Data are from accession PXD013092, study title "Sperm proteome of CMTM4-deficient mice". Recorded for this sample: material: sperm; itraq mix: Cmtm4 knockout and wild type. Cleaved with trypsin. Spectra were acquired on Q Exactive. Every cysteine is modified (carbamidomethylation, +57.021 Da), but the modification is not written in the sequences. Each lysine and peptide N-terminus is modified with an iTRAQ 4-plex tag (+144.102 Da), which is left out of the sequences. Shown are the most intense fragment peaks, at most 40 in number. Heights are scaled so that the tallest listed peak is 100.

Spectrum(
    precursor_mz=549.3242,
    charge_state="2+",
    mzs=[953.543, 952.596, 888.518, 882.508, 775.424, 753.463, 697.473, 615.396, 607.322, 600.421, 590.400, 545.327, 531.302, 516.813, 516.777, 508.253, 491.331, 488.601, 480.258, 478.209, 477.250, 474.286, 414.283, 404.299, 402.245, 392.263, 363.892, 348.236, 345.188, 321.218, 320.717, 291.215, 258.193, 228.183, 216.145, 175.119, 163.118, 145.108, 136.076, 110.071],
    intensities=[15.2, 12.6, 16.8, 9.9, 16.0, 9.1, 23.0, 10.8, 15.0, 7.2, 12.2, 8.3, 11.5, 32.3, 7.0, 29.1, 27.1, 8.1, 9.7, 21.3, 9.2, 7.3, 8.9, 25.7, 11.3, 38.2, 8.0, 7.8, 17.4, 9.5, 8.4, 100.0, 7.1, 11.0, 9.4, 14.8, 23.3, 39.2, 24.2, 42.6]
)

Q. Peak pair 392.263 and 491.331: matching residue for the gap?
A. Peak-to-peak difference 99.068; matches valine (V), residue mass 99.068.

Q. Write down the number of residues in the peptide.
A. It has 7 residues.

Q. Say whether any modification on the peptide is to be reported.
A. Modifications to report: none.

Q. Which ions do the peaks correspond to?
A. 136.076 (imm(Y)) | 145.108 (whole tag) | 216.145 (b1) | 291.215 (y1) | 345.188 (b2) | 392.263 (y2) | 480.258 (a3) | 491.331 (y3) | 508.253 (b3) | 590.400 (y4) | 607.322 (b4) | 753.463 (y5) | 882.508 (y6)

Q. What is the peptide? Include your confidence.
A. AEYVVTK
Match probability: 99%
Next best: none found

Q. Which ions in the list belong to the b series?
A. b1, b2, b3 and b4.

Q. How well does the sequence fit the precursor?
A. Error -3.0 ppm vs. calculated m/z 549.3259.

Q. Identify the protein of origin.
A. NADH dehydrogenase [ubiquinone] iron-sulfur protein 7, mitochondrial (Ndufs7, Q9DC70), residues 71 to 77.